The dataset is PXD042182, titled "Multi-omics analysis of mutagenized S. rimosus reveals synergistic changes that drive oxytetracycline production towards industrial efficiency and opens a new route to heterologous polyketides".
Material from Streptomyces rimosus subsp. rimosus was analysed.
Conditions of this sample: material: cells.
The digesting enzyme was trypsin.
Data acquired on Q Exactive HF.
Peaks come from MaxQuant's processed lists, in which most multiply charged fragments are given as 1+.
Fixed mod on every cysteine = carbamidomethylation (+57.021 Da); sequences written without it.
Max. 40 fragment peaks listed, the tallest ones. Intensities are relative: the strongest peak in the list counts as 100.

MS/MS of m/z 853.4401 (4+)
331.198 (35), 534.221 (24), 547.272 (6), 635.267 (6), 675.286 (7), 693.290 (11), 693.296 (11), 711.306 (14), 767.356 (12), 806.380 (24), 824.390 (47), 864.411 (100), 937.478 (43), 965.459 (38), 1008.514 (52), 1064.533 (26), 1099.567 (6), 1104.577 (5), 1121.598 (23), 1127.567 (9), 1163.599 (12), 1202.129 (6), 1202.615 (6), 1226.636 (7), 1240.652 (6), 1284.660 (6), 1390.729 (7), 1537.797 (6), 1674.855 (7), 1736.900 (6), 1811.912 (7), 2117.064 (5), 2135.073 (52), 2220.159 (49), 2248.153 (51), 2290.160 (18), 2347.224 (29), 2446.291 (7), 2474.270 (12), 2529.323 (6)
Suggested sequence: HGGQETTLLALYTTIHHFGGIVVTPGYTDPSK
Confidence: 0.99
PTMs: none; Chemical formula: C155H236N40O47; Calculated mass: 3409.7307 Da; Precursor error: +0.2 ppm; Backbone bonds with an ion: 18 of 31; From protein: NAD(P)H dehydrogenase (Quinone) (SRIMR7_17385, A0ABY3Z0U8); Residues: 140-171
Explained peaks: 331.198 is y3 +PSK, 547.272 is y5 +TD, 767.356 is y7 +GY, 864.411 is y8 +P, 965.459 is y9 +T, 1064.533 is y10 +V, 1163.599 is y11 +V, 1390.729 is y14 +GGI, 1537.797 is y15 +F, 1674.855 is y16 +H, 1811.912 is y17 +H, 2290.160 is y21, 1202.129 is y22++ +L, 2474.270 is y23 +A, 711.306 is b7, 824.390 is b8 +L, 937.478 is b9 +L, 1008.514 is b10 +A, 1121.598 is b11 +L, 1284.660 is b12 +Y, 1736.900 is b16, 2135.073 is b20, 2248.153 is b21 +I, 2347.224 is b22 +V, 2446.291 is b23 +V, 693.296 is b7-H2O, 806.380 is b8-H2O, 1104.577 is b11-NH3, 2117.064 is b20-H2O, 2529.323 is b24-H2O, 2220.159 is a21, 534.221 is int. PGYTD